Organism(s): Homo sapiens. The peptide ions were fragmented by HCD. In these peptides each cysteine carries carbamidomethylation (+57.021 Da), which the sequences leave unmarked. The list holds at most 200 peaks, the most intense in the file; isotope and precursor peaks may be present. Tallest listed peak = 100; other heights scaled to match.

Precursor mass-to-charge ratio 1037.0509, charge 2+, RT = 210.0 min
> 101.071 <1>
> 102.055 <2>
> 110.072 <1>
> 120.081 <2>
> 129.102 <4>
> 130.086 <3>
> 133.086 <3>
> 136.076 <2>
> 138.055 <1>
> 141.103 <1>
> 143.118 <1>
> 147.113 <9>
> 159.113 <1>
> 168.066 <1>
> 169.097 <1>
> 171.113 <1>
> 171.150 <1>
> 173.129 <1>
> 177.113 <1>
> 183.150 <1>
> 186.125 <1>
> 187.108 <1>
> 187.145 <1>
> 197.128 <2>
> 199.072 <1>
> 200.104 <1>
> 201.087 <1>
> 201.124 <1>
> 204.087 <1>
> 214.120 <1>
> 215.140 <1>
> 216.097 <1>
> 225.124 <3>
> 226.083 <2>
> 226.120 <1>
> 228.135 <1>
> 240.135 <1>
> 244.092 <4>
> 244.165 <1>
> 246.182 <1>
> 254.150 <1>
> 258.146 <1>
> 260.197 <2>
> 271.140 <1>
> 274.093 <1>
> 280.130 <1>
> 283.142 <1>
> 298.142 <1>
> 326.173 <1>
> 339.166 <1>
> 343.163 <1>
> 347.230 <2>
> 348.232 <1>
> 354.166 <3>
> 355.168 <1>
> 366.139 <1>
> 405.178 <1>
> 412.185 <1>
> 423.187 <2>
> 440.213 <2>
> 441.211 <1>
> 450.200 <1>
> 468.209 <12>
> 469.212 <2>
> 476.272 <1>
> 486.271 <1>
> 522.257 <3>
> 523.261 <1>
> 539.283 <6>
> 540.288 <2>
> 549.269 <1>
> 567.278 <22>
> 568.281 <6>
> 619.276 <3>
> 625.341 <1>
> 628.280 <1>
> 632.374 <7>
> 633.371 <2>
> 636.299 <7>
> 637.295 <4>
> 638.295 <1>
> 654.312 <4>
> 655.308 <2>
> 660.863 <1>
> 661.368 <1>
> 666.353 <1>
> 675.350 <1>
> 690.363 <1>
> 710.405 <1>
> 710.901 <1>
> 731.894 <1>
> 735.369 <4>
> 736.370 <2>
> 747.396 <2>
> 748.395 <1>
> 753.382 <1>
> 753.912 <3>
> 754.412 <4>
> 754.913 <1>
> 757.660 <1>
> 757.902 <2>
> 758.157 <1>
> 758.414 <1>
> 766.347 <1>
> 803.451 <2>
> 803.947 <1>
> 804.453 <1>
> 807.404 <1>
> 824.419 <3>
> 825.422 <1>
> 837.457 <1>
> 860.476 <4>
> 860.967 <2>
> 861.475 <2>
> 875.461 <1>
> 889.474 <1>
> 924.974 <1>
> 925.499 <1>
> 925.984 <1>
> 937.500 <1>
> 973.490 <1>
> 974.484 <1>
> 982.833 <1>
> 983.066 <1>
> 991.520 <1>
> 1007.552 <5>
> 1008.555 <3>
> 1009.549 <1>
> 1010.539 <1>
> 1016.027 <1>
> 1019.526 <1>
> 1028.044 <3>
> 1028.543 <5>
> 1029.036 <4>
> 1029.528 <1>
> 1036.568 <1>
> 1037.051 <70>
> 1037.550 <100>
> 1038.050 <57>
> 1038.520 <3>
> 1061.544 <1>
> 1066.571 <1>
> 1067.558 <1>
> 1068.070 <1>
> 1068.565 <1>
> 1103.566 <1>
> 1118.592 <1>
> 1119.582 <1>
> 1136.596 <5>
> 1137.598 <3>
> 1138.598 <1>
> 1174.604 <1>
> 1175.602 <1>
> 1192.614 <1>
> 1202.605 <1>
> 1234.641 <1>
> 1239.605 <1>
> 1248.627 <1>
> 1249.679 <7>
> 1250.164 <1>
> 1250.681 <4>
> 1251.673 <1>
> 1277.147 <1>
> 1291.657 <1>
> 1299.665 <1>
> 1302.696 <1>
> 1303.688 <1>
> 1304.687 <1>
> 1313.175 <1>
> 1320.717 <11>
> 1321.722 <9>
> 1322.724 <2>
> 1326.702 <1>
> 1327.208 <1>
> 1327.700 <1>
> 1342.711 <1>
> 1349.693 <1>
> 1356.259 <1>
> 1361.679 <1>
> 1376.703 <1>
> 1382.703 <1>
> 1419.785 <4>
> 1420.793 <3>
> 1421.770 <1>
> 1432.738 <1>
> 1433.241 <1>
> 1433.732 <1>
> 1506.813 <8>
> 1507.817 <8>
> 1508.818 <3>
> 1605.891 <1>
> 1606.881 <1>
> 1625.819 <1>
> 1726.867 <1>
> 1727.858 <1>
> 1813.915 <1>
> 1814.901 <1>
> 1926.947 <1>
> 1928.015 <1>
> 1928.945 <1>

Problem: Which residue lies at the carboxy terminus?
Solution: Lysine (K)

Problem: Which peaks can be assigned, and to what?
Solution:
147.113 y1 +K
260.197 y2 +I
347.230 y3 +S
476.272 y4 +E
632.374 y5 +R
747.396 y6 +D
860.476 y7 +L
1007.552 y8 +F
1136.596 y9 +E
1249.679 y10 +L
625.341 y10++
1320.717 y11 +A
660.863 y11++
1419.785 y12 +V
1506.813 y13 +S
753.912 y13++
1605.891 y14 +V
803.451 y14++
225.124 b2 +(-17.03)-QL
354.166 b3 +E
468.209 b4 +N
567.278 b5 +V
654.312 b6 +S
753.382 b7 +V
824.419 b8 +A
937.500 b9 +L
1326.702 b12 +EFL
1726.867 b15 +DRE
129.102 y1-H2O
130.086 y1-NH3
1118.592 y9-H2O
1302.696 y11-H2O
1303.688 y11-NH3
450.200 b4-H2O
549.269 b5-H2O
636.299 b6-H2O
735.369 b7-H2O
197.128 a2
326.173 a3
440.213 a4
539.283 a5
1028.044 prec-H2O++
1028.543 prec-NH3++
1037.051 prec++
143.118 internal VA-CO
159.113 internal VS-CO
169.097 internal VS-H2O
171.113 internal VA
173.129 internal SI-CO
186.125 internal NV-CO
187.108 internal VS
201.124 internal SI
214.120 internal NV
216.097 internal EN-CO
226.083 internal EN-H2O
240.135 internal SVA-H2O
244.092 internal EN
258.146 internal SVA
343.163 internal ENV
486.271 internal RESI
101.071 immonium Q
102.055 immonium E
120.081 immonium F
348.232 y3 isotope
355.168 b3 isotope
441.211 a4 isotope
469.212 b4 isotope
540.288 a5 isotope
568.281 b5 isotope
633.371 y5 isotope
661.368 y11++ isotope
736.370 b7-H2O isotope
748.395 y6 isotope
754.412 y13++ isotope
754.913 y13++ 2nd isotope
803.947 y14++ isotope
804.453 y14++ 2nd isotope
825.422 b8 isotope
861.475 y7 isotope
1008.555 y8 isotope
1037.550 prec++ isotope
1038.050 prec++ 2nd isotope
1137.598 y9 isotope
1138.598 y9 2nd isotope
1250.681 y10 isotope
1251.673 y10 2nd isotope
1304.687 y11-NH3 isotope
1321.722 y11 isotope
1322.724 y11 2nd isotope
1327.700 b12 isotope
1420.793 y12 isotope
1507.817 y13 isotope
1508.818 y13 2nd isotope
1727.858 b15 isotope

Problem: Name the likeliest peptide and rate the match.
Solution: (-17.03)-QLENVSVALEFLDRESIK
Reliability: near certain, 99%